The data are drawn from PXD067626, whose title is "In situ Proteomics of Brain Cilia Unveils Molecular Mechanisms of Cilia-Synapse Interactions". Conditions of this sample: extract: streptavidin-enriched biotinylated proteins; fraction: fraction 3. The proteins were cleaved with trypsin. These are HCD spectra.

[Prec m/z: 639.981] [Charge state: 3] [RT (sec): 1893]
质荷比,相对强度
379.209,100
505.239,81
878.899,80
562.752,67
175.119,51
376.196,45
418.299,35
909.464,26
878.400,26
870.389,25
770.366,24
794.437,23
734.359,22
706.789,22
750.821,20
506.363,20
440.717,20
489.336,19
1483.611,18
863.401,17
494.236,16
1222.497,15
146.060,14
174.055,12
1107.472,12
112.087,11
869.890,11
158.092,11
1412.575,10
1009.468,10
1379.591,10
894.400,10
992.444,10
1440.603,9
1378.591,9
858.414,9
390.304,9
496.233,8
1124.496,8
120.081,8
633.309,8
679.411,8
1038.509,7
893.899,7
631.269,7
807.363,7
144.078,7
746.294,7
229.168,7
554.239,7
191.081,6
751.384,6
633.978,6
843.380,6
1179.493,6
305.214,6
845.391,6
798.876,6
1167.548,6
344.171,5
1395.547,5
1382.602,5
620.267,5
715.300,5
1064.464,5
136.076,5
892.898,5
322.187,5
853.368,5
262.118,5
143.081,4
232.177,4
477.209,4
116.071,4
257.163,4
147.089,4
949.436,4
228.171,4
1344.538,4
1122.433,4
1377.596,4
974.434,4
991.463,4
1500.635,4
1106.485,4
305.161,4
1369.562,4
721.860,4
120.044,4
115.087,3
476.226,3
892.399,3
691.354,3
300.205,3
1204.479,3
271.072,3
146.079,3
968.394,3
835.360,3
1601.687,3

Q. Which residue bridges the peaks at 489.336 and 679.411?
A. The difference is 190.075, which corresponds to tryptophan (W) with oxidation to kynurenine, residue mass 190.074.

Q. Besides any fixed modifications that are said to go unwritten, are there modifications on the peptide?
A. Yes, namely a TMTpro tag on the N-terminus and oxidation to kynurenine on W3.

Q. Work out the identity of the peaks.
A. [(112.09, "imm(R-NH3)"), (120.08, "imm(F)"), (158.09, "y1-NH3"), (175.12, "y1"), (262.12, "AW(+3.99) internal"), (305.16, "y2-NH3"), (305.21, "intact tag"), (322.19, "y2"), (376.20, "y6++"), (379.21, "y3"), (390.30, "a1"), (418.30, "b1"), (440.72, "y7++"), (476.23, "y4-H2O"), (477.21, "y4-NH3"), (489.34, "b2"), (494.24, "y4"), (496.23, "y8-H2O++"), (505.24, "y8++"), (554.24, "y9-NH3++"), (562.75, "y9++"), (620.27, "y10++"), (633.31, "y5-NH3"), (633.98, "precursor-H2O+++"), (679.41, "b3"), (706.79, "y11-NH3++"), (715.30, "y11++"), (734.36, "y6-NH3"), (750.82, "y12++"), (751.38, "y6"), (770.37, "b10++"), (794.44, "b4"), (798.88, "b11++"), (863.40, "y7-NH3"), (909.46, "b5"), (991.46, "y8-H2O"), (992.44, "y8-NH3"), (1009.47, "y8"), (1038.51, "b6"), (1106.49, "y9-H2O"), (1107.47, "y9-NH3"), (1124.50, "y9"), (1167.55, "b7"), (1222.50, "y10-NH3"), (1412.58, "y11-NH3"), (1483.61, "y12-NH3"), (1500.64, "y12")]

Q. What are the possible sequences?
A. {"(+304.21)-IAW(+3.99)DDEETRDGFR": "good"}